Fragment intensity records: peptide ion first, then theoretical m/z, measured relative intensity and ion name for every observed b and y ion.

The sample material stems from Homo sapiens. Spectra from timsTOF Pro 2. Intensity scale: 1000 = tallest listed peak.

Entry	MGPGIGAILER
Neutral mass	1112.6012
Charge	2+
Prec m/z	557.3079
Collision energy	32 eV
Ion m/z & I(rel) & ion \\
304.162 & 178 & y2+ \\
343.143 & 378 & b4+ \\
417.246 & 54 & y3+ \\
456.228 & 546 & b5+ \\
530.330 & 541 & y4+ \\
601.367 & 514 & y5+ \\
658.388 & 1000 & y6+ \\
771.472 & 492 & y7+ \\
828.494 & 800 & y8+ \\
925.547 & 114 & y9+ \\
982.568 & 308 & y10+ \\

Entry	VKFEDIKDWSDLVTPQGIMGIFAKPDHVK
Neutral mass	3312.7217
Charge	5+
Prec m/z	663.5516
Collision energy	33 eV
Ion m/z & I(rel) & ion \\
375.239 & 459 & b3+ \\
471.264 & 1000 & y8++ \\
488.261 & 951 & b8++ \\
498.267 & 771 & y4+ \\
556.317 & 443 & y10++ \\
595.320 & 853 & y5+ \\
619.309 & 164 & b5+ \\
621.837 & 426 & y11++ \\
624.817 & 394 & b10++ \\
682.330 & 902 & b11++ \\
706.890 & 787 & y13++ \\
723.415 & 508 & y6+ \\
732.393 & 394 & b6+ \\
738.872 & 983 & b12++ \\
788.406 & 164 & b13++ \\
794.452 & 164 & y7+ \\
941.520 & 377 & y8+ \\
1054.604 & 361 & y9+ \\
1111.626 & 377 & y10+ \\
1412.772 & 344 & y13+ \\

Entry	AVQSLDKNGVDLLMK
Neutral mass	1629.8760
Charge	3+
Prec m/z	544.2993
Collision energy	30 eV
Ion m/z & I(rel) & ion \\
278.153 & 87 & y2+ \\
299.171 & 300 & b3+ \\
386.203 & 73 & b4+ \\
391.237 & 1000 & y3+ \\
504.321 & 67 & y4+ \\
509.292 & 233 & y9++ \\
566.805 & 300 & y10++ \\
619.348 & 260 & y5+ \\
623.347 & 67 & y11++ \\
666.863 & 620 & y12++ \\
718.417 & 513 & y6+ \\
730.893 & 160 & y13++ \\
775.438 & 300 & y7+ \\
889.481 & 140 & y8+ \\
1017.576 & 380 & y9+ \\
1132.603 & 193 & y10+ \\

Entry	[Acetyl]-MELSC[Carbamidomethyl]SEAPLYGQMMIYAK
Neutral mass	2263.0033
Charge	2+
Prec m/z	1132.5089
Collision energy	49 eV
Ion m/z & I(rel) & ion \\
303.101 & 154 & b2+ \\
381.213 & 861 & y3+ \\
416.185 & 323 & b3+ \\
494.297 & 385 & y4+ \\
503.217 & 446 & b4+ \\
625.338 & 369 & y5+ \\
663.248 & 354 & b5+ \\
750.280 & 369 & b6+ \\
756.378 & 323 & y6+ \\
879.322 & 677 & b7+ \\
884.437 & 1000 & y7+ \\
941.458 & 554 & y8+ \\
950.359 & 662 & b8+ \\
1104.522 & 815 & y9+ \\
1217.606 & 446 & y10+ \\
1314.658 & 662 & y11+ \\
1323.560 & 169 & b11+ \\
1385.696 & 662 & y12+ \\
1514.738 & 569 & y13+ \\
1601.770 & 723 & y14+ \\

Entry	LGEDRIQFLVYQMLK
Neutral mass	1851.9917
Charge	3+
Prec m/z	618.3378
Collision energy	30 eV
Ion m/z & I(rel) & ion \\
260.197 & 242 & y2+ \\
406.717 & 1000 & b7++ \\
447.760 & 158 & y7++ \\
480.251 & 989 & b8++ \\
519.296 & 105 & y4+ \\
571.283 & 105 & b5+ \\
682.359 & 316 & y5+ \\
684.367 & 232 & b6+ \\
781.428 & 537 & y6+ \\
812.426 & 558 & b7+ \\
870.461 & 105 & y14++ \\
959.495 & 221 & b8+ \\
1072.579 & 253 & b9+ \\

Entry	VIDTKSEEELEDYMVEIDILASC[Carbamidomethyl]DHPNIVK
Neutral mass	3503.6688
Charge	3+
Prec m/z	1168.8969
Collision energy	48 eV
Ion m/z & I(rel) & ion \\
557.329 & 362 & b5+ \\
570.361 & 1000 & y5+ \\
644.361 & 348 & b6+ \\
707.420 & 174 & y6+ \\
741.375 & 580 & y13++ \\
773.404 & 870 & b7+ \\
1069.510 & 725 & y9+ \\
1116.537 & 319 & y19++ \\
1126.530 & 565 & b19++ \\
1140.547 & 333 & y10+ \\
1144.573 & 333 & b10+ \\
1273.616 & 710 & b11+ \\
1388.643 & 362 & b12+ \\
1551.706 & 145 & b13+ \\

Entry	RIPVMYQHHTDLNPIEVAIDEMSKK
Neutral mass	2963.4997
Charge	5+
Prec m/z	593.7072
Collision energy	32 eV
Ion m/z & I(rel) & ion \\
362.240 & 179 & y3+ \\
466.314 & 333 & b4+ \\
493.280 & 128 & y4+ \\
513.271 & 603 & b8++ \\
575.295 & 1000 & y10++ \\
581.801 & 551 & b9++ \\
597.354 & 308 & b5+ \\
689.838 & 282 & b11++ \\
737.350 & 769 & y6+ \\
803.401 & 654 & b13++ \\
851.440 & 128 & y15++ \\
921.471 & 192 & y8+ \\
1149.582 & 500 & y10+ \\

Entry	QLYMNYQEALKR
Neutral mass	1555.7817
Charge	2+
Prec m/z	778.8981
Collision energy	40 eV
Ion m/z & I(rel) & ion \\
242.150 & 938 & b2+ \\
405.213 & 172 & b3+ \\
487.335 & 547 & y4+ \\
616.378 & 406 & y5+ \\
650.297 & 500 & b5+ \\
744.436 & 1000 & y6+ \\
907.500 & 156 & y7+ \\
1152.583 & 844 & y9+ \\
1315.646 & 188 & y10+ \\

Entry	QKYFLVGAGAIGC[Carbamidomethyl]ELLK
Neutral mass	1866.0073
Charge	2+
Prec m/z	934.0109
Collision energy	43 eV
Ion m/z & I(rel) & ion \\
257.161 & 510 & b2+ \\
373.281 & 592 & y3+ \\
420.224 & 582 & b3+ \\
502.324 & 102 & y4+ \\
567.293 & 275 & b4+ \\
662.354 & 796 & y5+ \\
680.377 & 735 & b5+ \\
719.376 & 112 & y6+ \\
779.445 & 755 & b6+ \\
832.460 & 326 & y7+ \\
836.466 & 510 & b7+ \\
903.497 & 521 & y8+ \\
907.504 & 133 & b8+ \\
960.518 & 275 & y9+ \\
1031.555 & 561 & y10+ \\
1088.577 & 816 & y11+ \\
1148.646 & 265 & b11+ \\
1187.645 & 1000 & y12+ \\
1300.729 & 255 & y13+ \\
1447.798 & 102 & y14+ \\
1494.741 & 204 & b14+ \\
1607.825 & 306 & b15+ \\
1610.861 & 153 & y15+ \\

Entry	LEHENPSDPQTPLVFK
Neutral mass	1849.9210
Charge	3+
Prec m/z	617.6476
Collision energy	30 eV
Ion m/z & I(rel) & ion \\
243.134 & 231 & b2+ \\
294.181 & 264 & y2+ \\
380.193 & 264 & b3+ \\
393.250 & 681 & y3+ \\
461.699 & 648 & b8++ \\
465.276 & 791 & y8++ \\
509.235 & 1000 & b4+ \\
510.225 & 297 & b9++ \\
603.386 & 626 & y5+ \\
623.278 & 725 & b5+ \\
704.434 & 583 & y6+ \\
720.331 & 264 & b6+ \\
736.375 & 110 & y13++ \\
779.381 & 297 & b14++ \\
922.390 & 253 & b8+ \\
929.545 & 692 & y8+ \\